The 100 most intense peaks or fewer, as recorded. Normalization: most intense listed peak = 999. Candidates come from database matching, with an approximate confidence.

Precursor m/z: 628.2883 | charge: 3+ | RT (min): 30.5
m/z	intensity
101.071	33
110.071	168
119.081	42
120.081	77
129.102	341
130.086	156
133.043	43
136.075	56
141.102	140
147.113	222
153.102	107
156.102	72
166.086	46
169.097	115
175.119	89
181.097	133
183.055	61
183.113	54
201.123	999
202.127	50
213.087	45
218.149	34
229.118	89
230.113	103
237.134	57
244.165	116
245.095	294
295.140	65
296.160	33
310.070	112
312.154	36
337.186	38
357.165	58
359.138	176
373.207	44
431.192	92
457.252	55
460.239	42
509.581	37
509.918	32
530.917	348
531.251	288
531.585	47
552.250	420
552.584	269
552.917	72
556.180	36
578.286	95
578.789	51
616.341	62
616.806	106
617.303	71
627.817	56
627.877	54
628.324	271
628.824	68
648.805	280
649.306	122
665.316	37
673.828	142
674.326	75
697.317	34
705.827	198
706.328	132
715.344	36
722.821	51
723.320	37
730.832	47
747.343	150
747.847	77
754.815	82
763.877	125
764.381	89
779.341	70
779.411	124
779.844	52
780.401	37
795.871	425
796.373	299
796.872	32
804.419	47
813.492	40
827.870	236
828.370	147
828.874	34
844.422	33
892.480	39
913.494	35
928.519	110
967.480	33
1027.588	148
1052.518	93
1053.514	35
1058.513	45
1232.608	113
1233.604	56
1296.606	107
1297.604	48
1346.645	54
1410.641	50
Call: DIPM[Oxidation]NPM[Oxidation]C[Carbamidomethyl]IYRSPEK (99%)
Mods: oxidation on M4, oxidation on M7 and carbamidomethylation on C8 | Chemical formula: C79H127N21O26S3 | Monoisotopic mass: 1881.8423 Da | Precursor error: +0.4 ppm | Share of listed intensity explained: 58% | Taxon: Homo sapiens | Neutral mass: 1881.843 Da
Peak identities: 147.113 = y1; 373.207 = y3; 460.239 = y4; 616.341 = y5; 779.411 = y6; 892.480 = y7; 1052.518 = y8; 1296.606 = y10; 648.805 = y10(2+); 1410.641 = y11; 705.827 = y11(2+); 779.341 = y12(2+); 827.870 = y13(2+); 552.250 = y13(3+); 229.118 = b2; 129.102 = y1-H2O; 130.086 = y1-NH3; 1232.608 = y10-CH4SO; 616.806 = y10-CH4SO(2+); 1346.645 = y11-CH4SO; 673.828 = y11-CH4SO(2+); 697.317 = y11-NH3(2+); 747.343 = y12-CH4SO(2+); 795.871 = y13-CH4SO(2+); 201.123 = a2; 359.138 = PM[Oxidation]N internal; 133.043 = C(cam) immonium; 136.075 = Y immonium; 202.127 = a2 isotope; 552.584 = y13(3+) isotope; 552.917 = y13(3+) 2nd isotope; 617.303 = y10-CH4SO(2+) isotope; 649.306 = y10(2+) isotope; 674.326 = y11-CH4SO(2+) isotope; 706.328 = y11(2+) isotope; 747.847 = y12-CH4SO(2+) isotope; 779.844 = y12(2+) isotope; 796.373 = y13-CH4SO(2+) isotope; 796.872 = y13-CH4SO(2+) 2nd isotope; 828.370 = y13(2+) isotope; 828.874 = y13(2+) 2nd isotope; 1053.514 = y8 isotope; 1233.604 = y10-CH4SO isotope; 1297.604 = y10 isotope

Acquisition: The analysed material came from Homo sapiens. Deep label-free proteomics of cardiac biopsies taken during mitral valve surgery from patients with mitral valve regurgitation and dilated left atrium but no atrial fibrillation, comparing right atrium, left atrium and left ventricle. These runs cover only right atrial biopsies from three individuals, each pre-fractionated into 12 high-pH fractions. Sample details: material: right atrium biopsy; clinical group: mitral valve regurgitation; fraction: 3. Protease used: trypsin. Measured on Q Exactive (HCD).